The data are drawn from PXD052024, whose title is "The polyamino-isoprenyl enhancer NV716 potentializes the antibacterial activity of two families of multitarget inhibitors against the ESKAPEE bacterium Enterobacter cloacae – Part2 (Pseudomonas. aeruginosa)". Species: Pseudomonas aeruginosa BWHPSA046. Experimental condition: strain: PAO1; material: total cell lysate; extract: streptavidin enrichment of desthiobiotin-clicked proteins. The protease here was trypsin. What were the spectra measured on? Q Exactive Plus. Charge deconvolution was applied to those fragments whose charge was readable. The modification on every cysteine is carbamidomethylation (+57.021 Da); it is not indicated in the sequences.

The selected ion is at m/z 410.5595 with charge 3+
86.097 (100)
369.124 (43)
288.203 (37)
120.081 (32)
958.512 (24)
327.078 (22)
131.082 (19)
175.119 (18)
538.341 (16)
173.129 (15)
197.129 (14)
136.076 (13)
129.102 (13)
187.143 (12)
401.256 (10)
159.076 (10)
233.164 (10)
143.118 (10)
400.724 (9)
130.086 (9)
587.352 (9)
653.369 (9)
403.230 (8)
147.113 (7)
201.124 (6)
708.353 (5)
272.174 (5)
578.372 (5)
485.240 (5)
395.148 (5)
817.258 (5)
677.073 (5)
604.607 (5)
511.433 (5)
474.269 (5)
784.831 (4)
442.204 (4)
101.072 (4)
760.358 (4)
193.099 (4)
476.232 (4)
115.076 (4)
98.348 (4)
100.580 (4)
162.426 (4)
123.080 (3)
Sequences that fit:
#1 ASLSAFDHLIR [99%]
PTMs: none | Calculated mass: 1228.6564 Da | Error: +0.2 ppm | Matched intensity: 52% | Cleavages seen: 7 of 10 | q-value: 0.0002 | Protein match: Alkyl hydroperoxide reductase subunit F (ahpF, Q9I6Z2) | Location: 506-516 | Observed mass: 1228.657 Da
Fragment assignments:
86.097,L/I immonium
120.081,F immonium
131.082,a2
159.076,b2
173.129,int. SL-CO
175.119,y1
201.124,int. SL
288.203,y2
400.724,y6++
538.341,y4
653.369,y5
958.512,y8